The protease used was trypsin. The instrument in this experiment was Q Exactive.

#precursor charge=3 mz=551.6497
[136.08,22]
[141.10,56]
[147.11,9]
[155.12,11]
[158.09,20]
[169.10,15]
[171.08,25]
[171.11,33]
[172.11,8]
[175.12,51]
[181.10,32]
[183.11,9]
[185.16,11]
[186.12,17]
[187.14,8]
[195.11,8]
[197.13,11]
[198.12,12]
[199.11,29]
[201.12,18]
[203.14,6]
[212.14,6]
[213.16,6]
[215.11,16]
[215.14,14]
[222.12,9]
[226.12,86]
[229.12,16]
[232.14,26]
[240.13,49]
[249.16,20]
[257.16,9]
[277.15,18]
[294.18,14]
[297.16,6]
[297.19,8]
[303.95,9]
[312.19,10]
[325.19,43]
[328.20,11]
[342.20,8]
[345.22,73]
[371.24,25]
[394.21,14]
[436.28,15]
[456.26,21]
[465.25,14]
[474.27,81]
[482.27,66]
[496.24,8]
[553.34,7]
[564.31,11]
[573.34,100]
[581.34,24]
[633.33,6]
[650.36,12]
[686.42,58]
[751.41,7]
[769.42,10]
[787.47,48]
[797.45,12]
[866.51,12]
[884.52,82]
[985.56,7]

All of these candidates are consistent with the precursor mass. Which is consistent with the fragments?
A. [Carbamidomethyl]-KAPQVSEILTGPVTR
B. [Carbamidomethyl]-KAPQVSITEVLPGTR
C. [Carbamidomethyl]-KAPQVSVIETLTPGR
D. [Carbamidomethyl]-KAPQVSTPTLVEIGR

[Carbamidomethyl]-KAPQVSTPTLVEIGR (D). Tally of matched b and y ions: 7 for A, 7 for B, 8 for C and 15 for D.

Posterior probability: 0.90
Ions assigned: y1-NH3 at 158.09; b3-NH3++ at 169.10; internal IG at 171.11; y1 at 175.12; internal TP-H2O at 181.10; internal LV-CO at 185.16; b1 at 186.12; internal TL-CO at 187.14; internal TL-H2O at 197.13; internal PQ-CO at 198.12; internal TP at 199.11; internal VE-CO at 201.12; internal LV at 213.16; y2-NH3 at 215.11; internal TL at 215.14; internal PQ at 226.12; internal VE at 229.12; y2 at 232.14; b2-NH3 at 240.13; b2 at 257.16; internal PTL-H2O at 294.18; internal APQ at 297.16; internal PTL at 312.19; internal PQV at 325.19; y3-NH3 at 328.20; internal LVE at 342.20; y3 at 345.22; y4-H2O at 456.26; b4-NH3 at 465.25; y4 at 474.27; b4 at 482.27; a5 at 553.34; b5-NH3 at 564.31; y5 at 573.34; b5 at 581.34; y12++ at 650.36; y6 at 686.42; b7-H2O at 751.41; b7 at 769.42; y7 at 787.47; y8-H2O at 866.51; y8 at 884.52; y9 at 985.56